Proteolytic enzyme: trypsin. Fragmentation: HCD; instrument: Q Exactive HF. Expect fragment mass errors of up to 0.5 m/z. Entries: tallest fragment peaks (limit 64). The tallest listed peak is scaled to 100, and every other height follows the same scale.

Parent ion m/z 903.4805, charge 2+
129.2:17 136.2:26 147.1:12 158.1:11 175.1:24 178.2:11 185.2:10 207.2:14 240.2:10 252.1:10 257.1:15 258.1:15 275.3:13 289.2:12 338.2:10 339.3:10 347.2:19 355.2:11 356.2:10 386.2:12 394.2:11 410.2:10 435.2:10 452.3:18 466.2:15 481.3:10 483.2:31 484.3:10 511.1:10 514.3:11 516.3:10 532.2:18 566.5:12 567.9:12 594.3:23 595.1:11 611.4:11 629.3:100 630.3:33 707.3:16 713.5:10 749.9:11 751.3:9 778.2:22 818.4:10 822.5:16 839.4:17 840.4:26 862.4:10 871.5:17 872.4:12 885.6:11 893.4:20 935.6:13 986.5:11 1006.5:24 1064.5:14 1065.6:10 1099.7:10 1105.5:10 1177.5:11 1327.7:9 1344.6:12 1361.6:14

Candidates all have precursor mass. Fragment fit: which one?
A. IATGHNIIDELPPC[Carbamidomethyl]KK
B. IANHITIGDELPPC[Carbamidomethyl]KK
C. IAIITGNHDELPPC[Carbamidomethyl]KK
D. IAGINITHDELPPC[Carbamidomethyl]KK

Answer: A (IATGHNIIDELPPC[Carbamidomethyl]KK). Matched b and y ion counts: 15 for A, 12 for B, 12 for C and 13 for D.

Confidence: 0.99
Explained peaks:
  629.3 y5
  630.3 y5 isotope
  594.3 b6
  452.3 a5
  532.2 y4
  871.5 y7
  707.3 b7
  258.1 a3 or y2-NH3
  1064.5 b10
  275.3 y2
  935.6 b9
  147.1 y1
  514.3 y4-H2O
  595.1 b6 isotope
  986.5 y8
  1177.5 b11
  435.2 y3
  185.2 b2
  1065.6 b10 isotope
  1099.7 y9